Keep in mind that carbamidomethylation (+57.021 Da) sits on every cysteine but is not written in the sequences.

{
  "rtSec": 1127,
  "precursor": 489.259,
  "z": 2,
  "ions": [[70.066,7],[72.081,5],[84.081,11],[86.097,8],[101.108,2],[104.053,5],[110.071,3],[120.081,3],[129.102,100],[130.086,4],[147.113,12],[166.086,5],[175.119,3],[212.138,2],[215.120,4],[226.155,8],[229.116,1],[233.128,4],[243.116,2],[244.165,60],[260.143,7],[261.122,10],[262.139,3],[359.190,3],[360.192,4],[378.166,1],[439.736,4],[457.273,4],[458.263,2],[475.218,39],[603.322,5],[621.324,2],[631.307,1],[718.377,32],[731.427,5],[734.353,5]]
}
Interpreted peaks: 147.113 -> y1; 244.165 -> y2; 359.190 -> y3; 458.263 -> y4; 621.324 -> y5; 718.377 -> y6; 260.143 -> b2; 734.353 -> b6; 129.102 -> y1-H2O; 130.086 -> y1-NH3; 226.155 -> y2-H2O; 243.116 -> b2-NH3; 233.128 -> int. PY-CO; 261.122 -> int. PY; 360.192 -> int. PYV; 378.166 -> int. YVD; 475.218 -> int. PYVD; 70.066 -> immonium P; 72.081 -> immonium V; 84.081 -> immonium K-NH3; 101.108 -> immonium K; 104.053 -> immonium M
Peptide: MKPYVDPK
Chance of being right: 99%
Other candidates: none close
Formula: C45H72N10O12S
Calculated monoisotopic mass: 976.5052 Da
Share of listed intensity explained: 87%
Bond coverage: 6 of 7
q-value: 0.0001

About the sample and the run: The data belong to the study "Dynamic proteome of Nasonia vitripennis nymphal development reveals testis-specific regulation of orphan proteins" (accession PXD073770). Organism: Nasonia vitripennis. Enzyme used for proteolysis: trypsin. Acquisition was done on Q Exactive HF.